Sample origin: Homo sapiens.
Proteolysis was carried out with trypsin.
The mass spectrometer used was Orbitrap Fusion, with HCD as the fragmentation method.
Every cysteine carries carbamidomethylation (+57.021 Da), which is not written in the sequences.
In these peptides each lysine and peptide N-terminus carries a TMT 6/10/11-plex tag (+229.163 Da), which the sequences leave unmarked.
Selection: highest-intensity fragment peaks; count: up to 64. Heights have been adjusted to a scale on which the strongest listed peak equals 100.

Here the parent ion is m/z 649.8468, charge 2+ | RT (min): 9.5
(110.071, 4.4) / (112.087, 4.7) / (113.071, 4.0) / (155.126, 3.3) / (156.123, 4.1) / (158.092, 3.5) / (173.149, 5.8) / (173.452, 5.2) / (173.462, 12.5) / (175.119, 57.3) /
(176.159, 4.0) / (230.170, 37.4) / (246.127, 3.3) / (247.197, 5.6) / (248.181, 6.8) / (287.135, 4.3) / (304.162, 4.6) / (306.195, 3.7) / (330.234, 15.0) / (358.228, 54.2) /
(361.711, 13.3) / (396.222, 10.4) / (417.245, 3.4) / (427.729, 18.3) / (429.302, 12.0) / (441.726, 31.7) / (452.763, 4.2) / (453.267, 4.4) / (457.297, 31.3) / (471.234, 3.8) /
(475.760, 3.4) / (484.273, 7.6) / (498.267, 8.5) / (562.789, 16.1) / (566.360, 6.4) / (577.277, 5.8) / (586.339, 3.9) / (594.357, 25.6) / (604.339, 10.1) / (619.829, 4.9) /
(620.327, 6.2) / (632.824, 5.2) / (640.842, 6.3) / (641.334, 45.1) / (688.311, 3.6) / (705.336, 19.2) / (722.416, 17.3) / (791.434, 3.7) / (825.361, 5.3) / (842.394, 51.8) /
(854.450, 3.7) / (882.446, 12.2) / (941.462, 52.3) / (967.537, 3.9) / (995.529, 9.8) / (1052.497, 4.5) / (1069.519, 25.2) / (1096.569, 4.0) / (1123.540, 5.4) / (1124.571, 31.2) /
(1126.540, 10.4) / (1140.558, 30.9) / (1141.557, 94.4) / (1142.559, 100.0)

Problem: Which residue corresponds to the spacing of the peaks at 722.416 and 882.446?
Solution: The residue matching the gap of 160.030 is cysteine (C) with carbamidomethylation, residue mass 160.031.

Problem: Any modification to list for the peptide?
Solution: No, there is none to report.

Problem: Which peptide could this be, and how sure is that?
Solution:
1. QVHQCIER, 99%

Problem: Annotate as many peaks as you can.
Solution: immonium H 110.071 | immonium R-NH3 112.087 | y(1)-NH3 158.092 | y(1) 175.119 | whole tag 230.170 | y(2)-NH3 287.135 | y(2) 304.162 | a(1) 330.234 | b(1) 358.228 | b(4)(2+) 361.711 | y(3) 417.245 | a(2) 429.302 | b(5)(2+) 441.726 | b(2) 457.297 | y(7)(2+) 471.234 | b(6)(2+) 498.267 | b(7)(2+) 562.789 | a(3) 566.360 | y(4) 577.277 | b(3) 594.357 | precursor-H2O(2+) 640.842 | precursor-NH3(2+) 641.334 | y(5)-NH3 688.311 | y(5) 705.336 | b(4) 722.416 | y(6)-NH3 825.361 | y(6) 842.394 | a(5) 854.450 | b(5) 882.446 | y(7) 941.462 | a(6) 967.537 | b(6) 995.529 | b(7) 1124.571

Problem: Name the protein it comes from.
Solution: Protein FAM136A (FAM136A, Q96C01), residues 49 to 56.

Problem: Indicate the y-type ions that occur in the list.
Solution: y1, y2, y3, y4, y5, y6 and y7.

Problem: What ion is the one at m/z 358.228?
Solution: m/z 358.228 is labelled b(1), which refers to the first residue (Q), charge 1+.

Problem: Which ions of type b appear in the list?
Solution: b1, b2, b3, b4, b5, b6 and b7.